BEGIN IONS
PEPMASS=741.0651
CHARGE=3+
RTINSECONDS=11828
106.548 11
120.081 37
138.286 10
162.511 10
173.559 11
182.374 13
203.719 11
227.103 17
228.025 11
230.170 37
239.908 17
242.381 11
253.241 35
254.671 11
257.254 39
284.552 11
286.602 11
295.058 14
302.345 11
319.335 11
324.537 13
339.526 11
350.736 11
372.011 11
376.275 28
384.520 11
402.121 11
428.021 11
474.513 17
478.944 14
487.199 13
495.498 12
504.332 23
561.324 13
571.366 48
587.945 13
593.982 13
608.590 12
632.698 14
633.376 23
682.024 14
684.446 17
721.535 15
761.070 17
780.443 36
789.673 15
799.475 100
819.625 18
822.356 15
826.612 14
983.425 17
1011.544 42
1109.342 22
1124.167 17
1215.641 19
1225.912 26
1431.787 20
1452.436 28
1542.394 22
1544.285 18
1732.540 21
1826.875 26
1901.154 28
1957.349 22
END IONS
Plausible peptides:
* (tmt)-IIDLDPDFGPEFEQK(tmt), 99%
Modifications: a TMT 6/10/11-plex tag on the N-terminus and a TMT 6/10/11-plex tag on K15
Error: +0.7 ppm
Matched intensity: 33%
Cleavages seen: 9 of 14
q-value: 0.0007
Protein: Protein HTATIP2 (MGAL_10B054759, A0A8B6GB52)
Protein's organism: Mytilus galloprovincialis
Measured neutral mass: 2220.173 Da
Identified fragments:
- Imm-F, 120.08
- intact tag, 230.17
- y1, 376.28
- y2, 504.33
- b3, 571.37
- y3, 633.38
- b4, 684.45
- y4, 780.44
- b5, 799.48
- b7, 1011.54
- b9, 1215.64

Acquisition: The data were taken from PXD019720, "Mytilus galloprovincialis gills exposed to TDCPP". Material from Mytilus galloprovincialis was analysed. Sample conditions: run type: fraction series; material: gills; mixed conditions: control, solvent control (acetone) and TDCPP 10 µg/L at 7 and 28 days; extract: high pH reversed-phase peptide fraction; fraction: fraction 4. Proteins were proteolysed with trypsin. Instrument of acquisition: LTQ Orbitrap Elite.